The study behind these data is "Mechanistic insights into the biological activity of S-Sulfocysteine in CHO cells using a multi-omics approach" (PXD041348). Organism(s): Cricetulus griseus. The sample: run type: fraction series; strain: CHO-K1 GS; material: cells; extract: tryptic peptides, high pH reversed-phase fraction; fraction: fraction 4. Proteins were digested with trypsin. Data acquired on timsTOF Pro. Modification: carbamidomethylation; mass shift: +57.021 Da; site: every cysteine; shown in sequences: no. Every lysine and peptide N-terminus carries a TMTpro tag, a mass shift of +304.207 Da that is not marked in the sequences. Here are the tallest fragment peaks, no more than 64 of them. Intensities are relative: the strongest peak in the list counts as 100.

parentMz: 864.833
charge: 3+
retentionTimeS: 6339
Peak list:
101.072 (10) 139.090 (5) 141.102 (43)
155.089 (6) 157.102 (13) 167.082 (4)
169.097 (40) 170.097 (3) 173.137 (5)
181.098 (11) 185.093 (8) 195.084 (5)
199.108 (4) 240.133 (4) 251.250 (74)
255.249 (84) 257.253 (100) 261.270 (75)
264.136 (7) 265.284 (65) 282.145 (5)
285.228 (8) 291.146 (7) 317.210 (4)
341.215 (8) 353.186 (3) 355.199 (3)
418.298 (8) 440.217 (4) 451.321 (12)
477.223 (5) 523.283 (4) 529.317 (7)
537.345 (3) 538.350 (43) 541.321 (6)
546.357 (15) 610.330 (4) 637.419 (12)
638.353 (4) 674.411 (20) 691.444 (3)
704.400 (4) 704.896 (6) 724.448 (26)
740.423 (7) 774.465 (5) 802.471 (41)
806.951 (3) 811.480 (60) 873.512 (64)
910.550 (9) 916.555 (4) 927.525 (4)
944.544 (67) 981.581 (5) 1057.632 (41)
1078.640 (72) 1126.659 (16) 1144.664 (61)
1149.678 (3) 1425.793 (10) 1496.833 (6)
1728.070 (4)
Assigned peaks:
- 451.321: y1
- 538.350: y2
- 637.419: y3
- 724.448: y4
- 811.480: y5
- 910.550: y6
- 981.581: y7
- 1078.640: y8
- 1149.678: y9
- 418.298: b1
- 546.357: b2
- 674.411: b3
- 802.471: b4
- 873.512: b5
- 944.544: b6
- 1057.632: b7
- 1144.664: b8
- 927.525: b6-NH3
- 1126.659: b8-H2O
- 1425.793: b11-H2O
- 1496.833: b12-H2O
- 916.555: a6
- 141.102: internal AP-CO
- 167.082: internal SP-H2O
- 169.097: internal AP
- 181.098: internal PT-H2O
- 185.093: internal SP
- 199.108: internal PT
- 240.133: internal APA
- 355.199: internal PAVS
- 101.072: immonium Q
Potential peptides: {"LQQQAALSPTTAPAVSSVSK": "99%"}
Modified residues: only the fixed ones; Theoretical neutral mass: 2591.4780 Da; Share of listed intensity explained: 57%; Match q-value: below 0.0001; Stretches of unproven order: P9-T11